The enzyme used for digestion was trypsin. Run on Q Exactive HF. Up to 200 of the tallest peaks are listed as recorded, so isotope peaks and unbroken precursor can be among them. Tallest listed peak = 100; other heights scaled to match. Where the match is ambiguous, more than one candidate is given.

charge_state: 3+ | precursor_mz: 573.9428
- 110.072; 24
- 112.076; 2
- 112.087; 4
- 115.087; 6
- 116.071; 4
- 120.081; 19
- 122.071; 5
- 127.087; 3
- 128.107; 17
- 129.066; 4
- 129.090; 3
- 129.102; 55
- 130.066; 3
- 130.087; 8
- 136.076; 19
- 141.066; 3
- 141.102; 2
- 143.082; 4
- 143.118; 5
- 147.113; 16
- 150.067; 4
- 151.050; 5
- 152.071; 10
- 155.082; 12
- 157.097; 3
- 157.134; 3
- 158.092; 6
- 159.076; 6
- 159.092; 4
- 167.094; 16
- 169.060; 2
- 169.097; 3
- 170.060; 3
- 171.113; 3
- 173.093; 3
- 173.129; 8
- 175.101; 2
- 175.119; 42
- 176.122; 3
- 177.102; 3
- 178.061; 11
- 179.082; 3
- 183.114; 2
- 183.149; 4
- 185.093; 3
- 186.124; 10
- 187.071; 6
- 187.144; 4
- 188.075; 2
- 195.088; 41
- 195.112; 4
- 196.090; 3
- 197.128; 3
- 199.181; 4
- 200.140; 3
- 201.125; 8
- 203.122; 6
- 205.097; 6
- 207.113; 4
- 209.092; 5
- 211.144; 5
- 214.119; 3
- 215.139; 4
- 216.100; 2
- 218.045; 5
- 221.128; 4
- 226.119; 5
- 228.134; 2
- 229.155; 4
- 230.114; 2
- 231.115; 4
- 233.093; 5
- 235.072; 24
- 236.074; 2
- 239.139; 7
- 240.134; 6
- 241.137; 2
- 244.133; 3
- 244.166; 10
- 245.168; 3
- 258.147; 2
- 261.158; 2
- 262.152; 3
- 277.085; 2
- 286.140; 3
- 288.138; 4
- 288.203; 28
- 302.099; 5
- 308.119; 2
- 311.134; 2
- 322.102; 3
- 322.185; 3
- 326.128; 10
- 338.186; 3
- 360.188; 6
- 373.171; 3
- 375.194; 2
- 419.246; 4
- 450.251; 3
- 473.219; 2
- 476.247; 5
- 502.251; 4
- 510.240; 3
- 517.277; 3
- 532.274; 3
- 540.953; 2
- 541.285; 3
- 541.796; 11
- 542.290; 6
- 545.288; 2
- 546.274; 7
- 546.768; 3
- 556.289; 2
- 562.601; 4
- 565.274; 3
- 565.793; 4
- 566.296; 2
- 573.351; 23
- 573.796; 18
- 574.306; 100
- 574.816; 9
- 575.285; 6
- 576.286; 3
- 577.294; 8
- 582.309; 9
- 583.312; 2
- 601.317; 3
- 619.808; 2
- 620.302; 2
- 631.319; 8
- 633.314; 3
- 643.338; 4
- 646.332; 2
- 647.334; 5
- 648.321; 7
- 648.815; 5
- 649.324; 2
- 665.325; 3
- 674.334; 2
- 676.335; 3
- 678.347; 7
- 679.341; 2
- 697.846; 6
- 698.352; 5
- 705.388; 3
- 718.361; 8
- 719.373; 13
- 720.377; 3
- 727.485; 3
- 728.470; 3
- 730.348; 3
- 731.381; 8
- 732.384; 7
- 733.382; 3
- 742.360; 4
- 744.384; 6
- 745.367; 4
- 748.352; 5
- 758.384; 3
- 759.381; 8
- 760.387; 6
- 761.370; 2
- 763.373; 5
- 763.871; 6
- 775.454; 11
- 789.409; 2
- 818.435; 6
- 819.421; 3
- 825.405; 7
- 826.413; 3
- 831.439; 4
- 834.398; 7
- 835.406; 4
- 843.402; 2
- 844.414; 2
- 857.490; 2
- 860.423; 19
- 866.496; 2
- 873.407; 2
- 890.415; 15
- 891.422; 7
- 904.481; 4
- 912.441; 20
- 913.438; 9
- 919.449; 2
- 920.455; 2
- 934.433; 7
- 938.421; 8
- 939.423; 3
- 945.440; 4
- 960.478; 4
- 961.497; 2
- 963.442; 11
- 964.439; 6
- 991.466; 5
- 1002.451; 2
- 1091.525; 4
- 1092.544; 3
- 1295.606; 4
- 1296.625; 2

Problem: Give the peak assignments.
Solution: 110.07 [imm. H] | 112.09 [imm. R-NH3] | 120.08 [imm. F] | 136.08 [imm. Y] | 158.09 [y(1)-NH3] | 167.09 [a(2)] | 175.12 [y(1)] | 176.12 [y(1) M+1] | 195.09 [b(2)] | 196.09 [b(2) M+1] | 288.14 [internal MVG] | 288.20 [y(2)] | 308.12 [b(3)-H2O] | 326.13 [b(3)] | 360.19 [y(5)++] | 373.17 [internal KED] | 419.25 [y(3)] | 473.22 [y(7)-H2O++] | 546.27 [y(8)++] | 565.27 [y(4)-NH3] | 582.31 [y(4)] | 583.31 [y(4) M+1] | 619.81 [y(9)++] | 648.32 [y(10)++] | 697.85 [y(11)++] | 698.35 [y(11)++ M+1] | 719.37 [y(5)] | 720.38 [y(5) M+1] | 763.37 [y(12)++] | 763.87 [y(12)++ M+1] | 834.40 [y(6)] | 835.41 [y(6) M+1] | 945.44 [y(7)-H2O] | 963.44 [y(7)] | 964.44 [y(7) M+1] | 1091.53 [y(8)] | 1295.61 [y(10)]

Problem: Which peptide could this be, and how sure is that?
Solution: GHMVGFKEDHYMLR
Confidence: very high